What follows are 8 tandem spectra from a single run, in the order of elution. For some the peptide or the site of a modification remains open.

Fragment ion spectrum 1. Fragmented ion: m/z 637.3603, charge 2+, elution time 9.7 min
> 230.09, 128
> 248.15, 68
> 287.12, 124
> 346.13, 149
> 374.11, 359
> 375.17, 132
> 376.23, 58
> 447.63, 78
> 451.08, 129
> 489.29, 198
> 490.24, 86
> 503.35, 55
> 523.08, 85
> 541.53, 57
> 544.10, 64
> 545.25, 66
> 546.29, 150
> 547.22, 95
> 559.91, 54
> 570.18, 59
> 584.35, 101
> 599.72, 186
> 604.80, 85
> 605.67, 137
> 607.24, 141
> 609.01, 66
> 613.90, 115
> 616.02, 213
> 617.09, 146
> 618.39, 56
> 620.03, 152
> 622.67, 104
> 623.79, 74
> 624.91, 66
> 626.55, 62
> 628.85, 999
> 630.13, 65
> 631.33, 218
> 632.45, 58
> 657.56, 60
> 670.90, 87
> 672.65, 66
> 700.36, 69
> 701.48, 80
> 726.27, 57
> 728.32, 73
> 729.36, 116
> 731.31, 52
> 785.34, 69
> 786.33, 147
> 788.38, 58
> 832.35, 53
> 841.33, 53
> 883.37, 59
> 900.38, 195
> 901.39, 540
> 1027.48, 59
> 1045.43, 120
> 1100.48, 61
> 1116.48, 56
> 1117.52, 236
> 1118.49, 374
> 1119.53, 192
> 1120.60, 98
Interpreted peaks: y1+ +K[+229.1629] 376.23, y2+ +P[+15.9949] 489.29, y3+ +G 546.29, y7+ 900.38, b1+ +[+229.1629]-G 287.12, b2+ +S 374.11, b4+ +P[+15.9949]G 544.10, b6+ +P[+15.9949]A 728.32, b7+ +G 785.34, y7-NH3+ 883.37, a2+ 346.13, a6+ 700.36, y2+ 13C 490.24
Match: [+229.1629]-GSP[+15.9949]GP[+15.9949]AGP[+15.9949]K[+229.1629]
Confidence: more likely than not

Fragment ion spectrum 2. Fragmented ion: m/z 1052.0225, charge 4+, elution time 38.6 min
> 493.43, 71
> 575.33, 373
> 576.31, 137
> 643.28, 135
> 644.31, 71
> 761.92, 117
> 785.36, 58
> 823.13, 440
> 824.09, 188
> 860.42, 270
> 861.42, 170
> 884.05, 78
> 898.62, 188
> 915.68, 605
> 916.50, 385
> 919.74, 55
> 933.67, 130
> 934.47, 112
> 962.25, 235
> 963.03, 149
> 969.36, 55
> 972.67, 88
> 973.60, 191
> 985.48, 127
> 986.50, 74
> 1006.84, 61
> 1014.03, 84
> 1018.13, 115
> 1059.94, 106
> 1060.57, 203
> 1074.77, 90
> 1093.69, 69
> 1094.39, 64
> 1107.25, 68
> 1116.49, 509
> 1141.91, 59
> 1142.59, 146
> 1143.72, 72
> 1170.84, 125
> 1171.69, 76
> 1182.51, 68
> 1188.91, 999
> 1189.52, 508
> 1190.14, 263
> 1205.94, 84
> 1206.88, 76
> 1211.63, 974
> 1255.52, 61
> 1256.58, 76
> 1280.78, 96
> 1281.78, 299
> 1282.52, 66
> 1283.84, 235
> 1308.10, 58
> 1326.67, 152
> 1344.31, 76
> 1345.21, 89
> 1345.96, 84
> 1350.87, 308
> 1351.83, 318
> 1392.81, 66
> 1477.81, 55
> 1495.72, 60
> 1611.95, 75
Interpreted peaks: y4+ 575.33, y7+ +P[+15.9949]GD 860.42, y13++ 823.13, y15++ +GQ 915.68, y19++ 1093.69, y20++ +P 1141.91, y20+++ 761.92, y21++ +G 1170.84, y22++ +A 1205.94, y24++ +GF 1308.10, b5+ 643.28, b8+ +RGE 985.48, b8++ 493.43, b18++ 933.67, b19++ +G 962.25, b24++ 1188.91, y4+ 13C 576.31, b5+ 13C 644.31, y7+ 13C 861.42, b8+ 13C 986.50
Match: [+229.1629]-GAP[+15.9949]GDRGEP[+15.9949]GPP[+15.9949]GPAGFAGPP[+15.9949]GADGQP[+15.9949]GAK[+229.1629]GEP[+15.9949]GDAGAK[+229.1629]
Confidence: less likely

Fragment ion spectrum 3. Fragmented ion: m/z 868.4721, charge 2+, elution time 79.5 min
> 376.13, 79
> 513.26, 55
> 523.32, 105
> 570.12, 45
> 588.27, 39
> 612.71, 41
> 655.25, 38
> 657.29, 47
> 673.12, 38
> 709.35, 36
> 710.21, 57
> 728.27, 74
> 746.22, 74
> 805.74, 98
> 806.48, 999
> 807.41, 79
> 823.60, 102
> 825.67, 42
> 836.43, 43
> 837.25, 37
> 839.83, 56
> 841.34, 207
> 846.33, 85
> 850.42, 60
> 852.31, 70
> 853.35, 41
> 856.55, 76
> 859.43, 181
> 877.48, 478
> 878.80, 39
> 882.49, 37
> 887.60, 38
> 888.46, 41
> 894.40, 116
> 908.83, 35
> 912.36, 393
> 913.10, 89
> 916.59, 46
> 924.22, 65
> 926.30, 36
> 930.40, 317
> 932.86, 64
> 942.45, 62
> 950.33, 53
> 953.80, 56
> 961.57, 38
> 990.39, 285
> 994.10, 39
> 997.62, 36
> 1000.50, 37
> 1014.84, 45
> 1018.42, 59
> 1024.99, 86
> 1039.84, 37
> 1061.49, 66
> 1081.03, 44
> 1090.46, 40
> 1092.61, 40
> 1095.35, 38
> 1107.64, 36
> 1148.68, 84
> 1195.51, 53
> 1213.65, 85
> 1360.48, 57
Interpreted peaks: y1+ +K[+229.1629] 376.13, y2+ +F 523.32, y4+ +SV 709.35, y5+ +P 806.48, y6+ +A 877.48, y7+ +L 990.39, y8+ +A 1061.49, y9+ +S 1148.68, b7+ 588.27, b9+ +SA 746.22, b11+ +LA 930.40, b14+ +PSV 1213.65, b15+ +F 1360.48, b7-H2O+ 570.12, b8-H2O+ 657.29, b9-H2O+ 728.27, b10-H2O+ 841.34, b11-H2O+ 912.36, b14-H2O+ 1195.51, y5+ 13C 807.41
Match: TTAAGGESALAPSVFK[+229.1629]
Confidence: almost certain
Elemental formula: C74[13C]4H127N18[15N]O25
Precursor error: -3.4 ppm
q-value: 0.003
Species: Homo sapiens
Stretches of unproven order: T1-E7, S13-V14

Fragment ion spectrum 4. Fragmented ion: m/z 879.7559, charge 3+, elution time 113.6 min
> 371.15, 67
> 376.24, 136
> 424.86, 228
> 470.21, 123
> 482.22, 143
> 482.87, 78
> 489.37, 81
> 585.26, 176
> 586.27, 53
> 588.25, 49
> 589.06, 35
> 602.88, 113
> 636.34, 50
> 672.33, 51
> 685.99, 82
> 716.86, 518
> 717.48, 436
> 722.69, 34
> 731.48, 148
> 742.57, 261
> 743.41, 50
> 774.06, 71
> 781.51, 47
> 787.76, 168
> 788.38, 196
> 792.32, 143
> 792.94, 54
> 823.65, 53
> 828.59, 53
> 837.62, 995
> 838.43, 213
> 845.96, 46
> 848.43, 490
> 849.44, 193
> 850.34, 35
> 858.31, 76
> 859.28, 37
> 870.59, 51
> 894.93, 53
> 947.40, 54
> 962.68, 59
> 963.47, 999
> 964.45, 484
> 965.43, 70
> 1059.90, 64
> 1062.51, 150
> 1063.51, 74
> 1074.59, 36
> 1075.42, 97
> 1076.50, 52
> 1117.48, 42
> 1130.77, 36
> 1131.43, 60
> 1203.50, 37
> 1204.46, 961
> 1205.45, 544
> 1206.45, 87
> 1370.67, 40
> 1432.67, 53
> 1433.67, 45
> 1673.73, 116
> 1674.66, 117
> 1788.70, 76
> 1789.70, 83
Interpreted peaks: y1+ +K[+229.1629] 376.24, y2+ +I 489.37, y3+ +M[+15.9949] 636.34, y5+ +PD 848.43, y5++ 424.86, y6+ +D 963.47, y6++ 482.22, y7+ +V 1062.51, y8++ +L 588.25, y10+ +PC[+57.0215] 1432.67, y10++ 716.86, y11++ +E 781.51, b3+ +[+229.1629]-QWQ 672.33, b5+ +C[+57.0215]D 947.40, b6+ +Q 1075.42, b7+ +E 1204.46, b7++ 602.88, b9++ +PC[+57.0215] 731.48, b10++ +L 787.76, b11+ +V 1673.73, b11++ 837.62, b12+ +D 1788.70, b12++ 894.93, b15++ +PDM[+15.9949] 1074.59, y5+ 13C 849.44, y6+ 13C 964.45, y7+ 13C 1063.51, b6+ 13C 1076.50, b7+ 13C 1205.45, y10+ 13C 1433.67, b11+ 13C 1674.66, b12+ 13C 1789.70
Match: [+229.1629]-QWQC[+57.0215]DQEPC[+57.0215]LVDPDM[+15.9949]IK[+229.1629] isolated at M+1
Confidence: highly likely
Elemental formula: C107[13C]8H180N26[15N]2O36S3
Species: Homo sapiens
Stretches of unproven order: Q1-Q3, C4-D5, P8-C9, P13-D14

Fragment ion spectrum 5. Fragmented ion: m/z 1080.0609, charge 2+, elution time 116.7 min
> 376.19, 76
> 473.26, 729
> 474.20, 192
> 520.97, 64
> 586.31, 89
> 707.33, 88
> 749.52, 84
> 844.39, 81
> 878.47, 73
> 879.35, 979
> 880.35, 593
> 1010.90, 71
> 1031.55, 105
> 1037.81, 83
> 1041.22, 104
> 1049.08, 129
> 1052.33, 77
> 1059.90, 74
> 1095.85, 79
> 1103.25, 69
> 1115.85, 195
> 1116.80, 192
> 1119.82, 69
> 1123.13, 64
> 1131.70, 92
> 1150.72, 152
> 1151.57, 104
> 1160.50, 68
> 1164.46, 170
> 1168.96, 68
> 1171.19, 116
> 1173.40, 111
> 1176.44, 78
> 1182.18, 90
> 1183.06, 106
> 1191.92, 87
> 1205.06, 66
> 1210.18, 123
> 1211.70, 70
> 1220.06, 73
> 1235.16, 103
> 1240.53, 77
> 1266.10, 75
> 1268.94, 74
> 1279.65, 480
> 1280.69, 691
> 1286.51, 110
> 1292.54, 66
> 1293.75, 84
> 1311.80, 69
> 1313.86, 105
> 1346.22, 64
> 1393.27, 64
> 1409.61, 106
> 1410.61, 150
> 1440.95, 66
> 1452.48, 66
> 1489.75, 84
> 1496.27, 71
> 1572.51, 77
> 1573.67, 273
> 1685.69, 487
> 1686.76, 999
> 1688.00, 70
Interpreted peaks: y1+ +K[+229.1629] 376.19, y2+ +P 473.26, y3+ +I 586.31, y4+ +Y 749.52, y9+ 1279.65, b4+ 707.33, b6+ +GD 879.35, b11+ 1409.61, b12+ +Y 1572.51, b13+ +I 1685.69, b8-H2O+ 1031.55, b10-H2O+ 1292.54, y2+ 13C 474.20, b6+ 13C 880.35
Match: [+229.1629]-EGYQGDGLTC[+57.0215]VYIPK[+229.1629] isolated at M+1
Confidence: less likely

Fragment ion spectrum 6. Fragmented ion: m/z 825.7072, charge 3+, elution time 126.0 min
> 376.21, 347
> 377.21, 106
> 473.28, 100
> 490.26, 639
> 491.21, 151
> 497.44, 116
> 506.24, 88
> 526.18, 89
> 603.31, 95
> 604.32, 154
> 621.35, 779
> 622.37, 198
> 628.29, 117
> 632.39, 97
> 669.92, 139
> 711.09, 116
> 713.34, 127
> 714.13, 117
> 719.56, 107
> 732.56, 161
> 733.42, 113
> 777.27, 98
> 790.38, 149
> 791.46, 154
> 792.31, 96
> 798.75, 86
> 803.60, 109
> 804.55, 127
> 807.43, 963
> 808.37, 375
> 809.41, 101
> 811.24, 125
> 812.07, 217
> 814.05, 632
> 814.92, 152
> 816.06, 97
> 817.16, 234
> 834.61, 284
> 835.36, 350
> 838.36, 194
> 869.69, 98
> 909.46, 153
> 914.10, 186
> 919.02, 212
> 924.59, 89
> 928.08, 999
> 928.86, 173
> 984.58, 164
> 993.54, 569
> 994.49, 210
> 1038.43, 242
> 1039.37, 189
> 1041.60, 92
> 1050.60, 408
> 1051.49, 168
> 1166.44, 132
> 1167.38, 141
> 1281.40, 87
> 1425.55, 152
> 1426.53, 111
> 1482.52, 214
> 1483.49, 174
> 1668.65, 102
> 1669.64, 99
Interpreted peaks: y1+ +K[+229.1629] 376.21, y2+ +N 490.26, y3+ +M 621.35, y4+ +W 807.43, y5+ +W 993.54, y5++ 497.44, y10++ 719.56, b2+ +[+229.1629]-FE 506.24, b5+ +GN[+0.9840]C[+57.0215] 838.36, b6+ +A 909.46, b7+ +E 1038.43, b8+ +Q 1166.44, b9+ +D 1281.40, b10++ +G 669.92, b11+ +S 1425.55, b11++ 713.34, b12+ +G 1482.52, b13+ +W 1668.65, b14++ +W 928.08, y2-NH3+ 473.28, y3-H2O+ 603.31, y3-NH3+ 604.32, y4-NH3+ 790.38, b9-H2O++ 632.39, b14-H2O++ 919.02, b15-H2O++ 984.58, b16-H2O++ or y16-NH3++ 1041.60, y6+ or b16++ 1050.60, y2+ 13C 491.21, y3+ 13C 622.37, y4+ 13C 808.37, y5+ 13C 994.49, b7+ 13C 1039.37, b11+ 13C 1426.53, b12+ 13C 1483.49, b13+ 13C 1669.64
Match: [+229.1629]-FEGN[+0.9840]C[+57.0215]AEQDGSGWWMNK[+229.1629]
Confidence: highly likely
Elemental formula: C102[13C]8H157N25[15N]2O34S2
Precursor error: -1.6 ppm
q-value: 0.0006
Species: Homo sapiens
Stretches of unproven order: F1-E2, G3-C5

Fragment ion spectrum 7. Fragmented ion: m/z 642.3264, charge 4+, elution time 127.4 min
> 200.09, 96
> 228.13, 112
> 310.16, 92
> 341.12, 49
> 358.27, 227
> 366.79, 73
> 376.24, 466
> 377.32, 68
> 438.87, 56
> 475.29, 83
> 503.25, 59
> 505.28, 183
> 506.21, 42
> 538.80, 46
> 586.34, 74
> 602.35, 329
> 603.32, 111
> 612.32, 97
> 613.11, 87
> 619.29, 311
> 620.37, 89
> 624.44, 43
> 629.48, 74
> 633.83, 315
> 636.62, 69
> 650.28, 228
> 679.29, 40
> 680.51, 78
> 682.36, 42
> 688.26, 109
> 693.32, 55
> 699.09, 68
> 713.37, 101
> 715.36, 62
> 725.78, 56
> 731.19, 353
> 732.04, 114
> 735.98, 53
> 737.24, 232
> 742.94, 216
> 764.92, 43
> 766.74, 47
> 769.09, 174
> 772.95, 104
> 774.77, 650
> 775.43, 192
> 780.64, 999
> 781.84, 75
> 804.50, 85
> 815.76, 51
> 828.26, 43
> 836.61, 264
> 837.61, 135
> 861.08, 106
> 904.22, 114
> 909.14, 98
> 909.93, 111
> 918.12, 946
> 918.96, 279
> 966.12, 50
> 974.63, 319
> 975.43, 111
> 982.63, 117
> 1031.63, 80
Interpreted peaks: y1+ +K[+229.1629] 376.24, y2+ +E 505.28, y3+ +N 619.29, y3++ 310.16, y4++ +L 366.79, y17+++ 742.94, y18+++ +L 780.64, b2+ +NI 228.13, b3+ +L 341.12, b6+ +MQL 713.37, b15++ 836.61, b16++ +Y 918.12, b17++ +L 974.63, b18++ +N 1031.63, y1-H2O+ 358.27, y4-NH3+ 715.36, a2+ 200.09, y1+ 13C 377.32, y2+ 13C 506.21, y3+ 13C 620.37
Match: NILMQLYEANSEHAGYLNEK[+229.1629]
Confidence: almost certain
Elemental formula: C110[13C]4H177N28[15N]O36S
Precursor error: +1.1 ppm
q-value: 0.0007
Species: Homo sapiens
Stretches of unproven order: N1-I2, M4-L6, Y7-G15

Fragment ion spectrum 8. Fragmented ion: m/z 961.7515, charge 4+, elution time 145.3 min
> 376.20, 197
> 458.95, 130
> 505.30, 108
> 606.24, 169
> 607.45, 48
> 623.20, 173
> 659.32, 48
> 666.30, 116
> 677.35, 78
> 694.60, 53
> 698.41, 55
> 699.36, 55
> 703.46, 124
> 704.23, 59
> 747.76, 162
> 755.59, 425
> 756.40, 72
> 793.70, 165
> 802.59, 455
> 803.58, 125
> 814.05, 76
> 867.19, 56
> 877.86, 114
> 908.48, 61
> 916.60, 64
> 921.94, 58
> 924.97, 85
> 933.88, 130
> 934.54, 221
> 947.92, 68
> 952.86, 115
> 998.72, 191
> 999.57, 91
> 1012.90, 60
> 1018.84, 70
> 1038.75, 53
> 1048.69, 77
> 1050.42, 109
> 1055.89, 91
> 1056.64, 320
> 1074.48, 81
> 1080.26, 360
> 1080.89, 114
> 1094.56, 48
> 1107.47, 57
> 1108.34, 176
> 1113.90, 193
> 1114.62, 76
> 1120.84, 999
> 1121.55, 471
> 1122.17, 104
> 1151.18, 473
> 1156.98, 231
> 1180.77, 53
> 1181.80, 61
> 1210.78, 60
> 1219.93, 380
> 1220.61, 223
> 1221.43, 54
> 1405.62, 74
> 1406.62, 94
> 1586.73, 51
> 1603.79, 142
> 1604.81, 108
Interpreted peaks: y1+ +K[+229.1629] 376.20, y2+ +E 505.30, y3+ +T 606.24, y4+ +A 677.35, y7+ +EEL 1048.69, y10+ +PEM 1405.62, y10++ 703.46, y12+ +PT 1603.79, y12++ 802.59, b4+ 916.60, b4++ 458.95, b9++ 698.41, b10++ +N 755.59, b12++ +PF 877.86, b13++ +L 933.88, b14++ +E 998.72, b15++ +D 1055.89, b16++ +E 1120.84, b18++ +PT 1219.93, y4-H2O+ 659.32, y12-NH3+ 1586.73, y23-H2O++ 1406.62, b18-H2O++ 1210.78, y12+ 13C 1604.81
Match: [+229.1629]-K[+229.1629]LESPPPSTNPFLEDEPTPEMEELATEK[+229.1629] isolated at M+1
Confidence: more likely than not
Next best: [+229.1629]-K[+229.1629]LESPPPSTN[+0.9840]PFLEDEPTPEMEELATEK[+229.1629] - less likely
The 1 Da shift has two readings: isotope or deamidation.
Species: Homo sapiens

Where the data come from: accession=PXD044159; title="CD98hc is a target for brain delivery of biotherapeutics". Sample: Homo sapiens. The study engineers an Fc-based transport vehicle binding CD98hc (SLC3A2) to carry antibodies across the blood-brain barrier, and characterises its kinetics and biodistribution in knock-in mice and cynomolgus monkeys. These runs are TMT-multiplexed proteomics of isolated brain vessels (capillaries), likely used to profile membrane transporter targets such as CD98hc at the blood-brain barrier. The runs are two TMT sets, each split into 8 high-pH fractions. The digest was prepared with trypsin. Fragmentation was carried out by CID, with Orbitrap Fusion as the instrument. MS2 resolution: low (0.5 m/z tolerance).